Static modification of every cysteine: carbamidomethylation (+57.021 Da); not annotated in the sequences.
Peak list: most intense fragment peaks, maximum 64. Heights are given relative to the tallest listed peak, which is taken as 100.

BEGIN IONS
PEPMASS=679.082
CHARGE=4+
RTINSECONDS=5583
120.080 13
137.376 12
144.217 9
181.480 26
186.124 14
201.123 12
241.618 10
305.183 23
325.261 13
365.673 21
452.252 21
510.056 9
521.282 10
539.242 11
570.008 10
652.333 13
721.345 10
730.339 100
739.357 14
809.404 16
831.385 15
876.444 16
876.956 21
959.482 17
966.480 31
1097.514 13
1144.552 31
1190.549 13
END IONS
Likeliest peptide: IHQCISINMLADKLNMTPEEAER - 0.90
Modifications: only the fixed ones | Molecular formula: C113H189N33O38S3 | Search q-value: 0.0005 | Taxon: Homo sapiens | Precursor neutral mass: 2712.299 Da | Residues whose order the peaks leave open: I1-C4, I7-N8, L10-N15, P18-R23
Fragment annotation: 730.339 -> y6; 365.673 -> y6 2+; 831.385 -> y7; 539.242 -> b4; 652.333 -> b5; 739.357 -> b6; 966.480 -> b8; 1097.514 -> b9; 876.444 -> b15 2+; 721.345 -> b6-H2O; 201.123 -> int IS

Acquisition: The sample analysed here came from Homo sapiens. Recorded for this sample: strain: HEK293T; material: cells; genotype: overexpression of FLAG-tagged LARS; extract: anti-FLAG affinity purification, in-gel digest of LARS band. Protein digestion was performed with trypsin. Mass spectrometer used: Orbitrap Eclipse.